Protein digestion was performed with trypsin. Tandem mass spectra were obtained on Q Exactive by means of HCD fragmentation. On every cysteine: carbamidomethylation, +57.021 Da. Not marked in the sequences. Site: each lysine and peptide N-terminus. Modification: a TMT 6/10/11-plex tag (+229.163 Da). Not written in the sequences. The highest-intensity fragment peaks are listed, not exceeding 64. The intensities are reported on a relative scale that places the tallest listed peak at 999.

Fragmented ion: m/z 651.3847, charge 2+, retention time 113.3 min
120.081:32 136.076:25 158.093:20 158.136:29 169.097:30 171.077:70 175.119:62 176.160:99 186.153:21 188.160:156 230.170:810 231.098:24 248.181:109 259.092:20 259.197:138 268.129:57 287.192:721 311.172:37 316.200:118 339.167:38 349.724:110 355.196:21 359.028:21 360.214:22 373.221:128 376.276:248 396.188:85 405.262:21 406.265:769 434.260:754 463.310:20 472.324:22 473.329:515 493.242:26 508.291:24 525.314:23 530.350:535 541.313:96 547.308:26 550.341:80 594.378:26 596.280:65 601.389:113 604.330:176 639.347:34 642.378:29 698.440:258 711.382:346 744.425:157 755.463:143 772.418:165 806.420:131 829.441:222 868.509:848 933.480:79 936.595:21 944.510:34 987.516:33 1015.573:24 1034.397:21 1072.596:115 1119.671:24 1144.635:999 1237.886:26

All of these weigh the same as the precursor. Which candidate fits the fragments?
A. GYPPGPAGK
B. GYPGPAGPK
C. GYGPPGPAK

The answer is B. Matched b and y ions by option: 7 for A, 14 for B and 8 for C.

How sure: almost certain, 99%
Peak assignments: 376.276 is y1 +K; 473.329 is y2 +P; 530.350 is y3 +G; 601.389 is y4 +A; 698.440 is y5 +P; 349.724 is y5^2; 755.463 is y6 +G; 1015.573 is y8 +YP; 508.291 is y8^2; 287.192 is b1 +G; 547.308 is b3 +YP; 604.330 is b4 +G; 772.418 is b6 +PA; 829.441 is b7 +G; 259.197 is a1; 744.425 is a6; 642.378 is precursor-18^2; 136.076 is Imm-Y; 230.170 is tag ion